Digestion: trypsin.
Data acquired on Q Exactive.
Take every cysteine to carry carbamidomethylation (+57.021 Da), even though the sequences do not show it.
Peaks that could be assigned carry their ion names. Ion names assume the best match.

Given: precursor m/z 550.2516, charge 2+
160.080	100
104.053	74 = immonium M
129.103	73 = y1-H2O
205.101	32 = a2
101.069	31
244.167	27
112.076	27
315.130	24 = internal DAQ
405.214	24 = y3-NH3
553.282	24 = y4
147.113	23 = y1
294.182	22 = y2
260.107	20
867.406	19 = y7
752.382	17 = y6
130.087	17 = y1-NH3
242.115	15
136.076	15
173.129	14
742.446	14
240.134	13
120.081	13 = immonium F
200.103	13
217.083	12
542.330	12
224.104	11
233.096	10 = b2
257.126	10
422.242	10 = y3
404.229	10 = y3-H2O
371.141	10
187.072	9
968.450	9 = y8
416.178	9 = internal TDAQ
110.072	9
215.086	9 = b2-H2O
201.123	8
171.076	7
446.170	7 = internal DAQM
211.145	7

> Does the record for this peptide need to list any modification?
No modifications to list.

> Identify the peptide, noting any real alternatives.
MTDAQMQFK [very high]

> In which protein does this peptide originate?
Xanthine/uracil/vitamin C permease (HMPREF9195_01870, A0AA87NPQ9, Treponema medium), residues 1 to 9.

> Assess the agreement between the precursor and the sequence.
The calculated value is m/z 550.2492, and the resulting error is +4.4 ppm.

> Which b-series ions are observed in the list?
b2.

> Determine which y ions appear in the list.
y1, y2, y3, y4, y6, y7 and y8.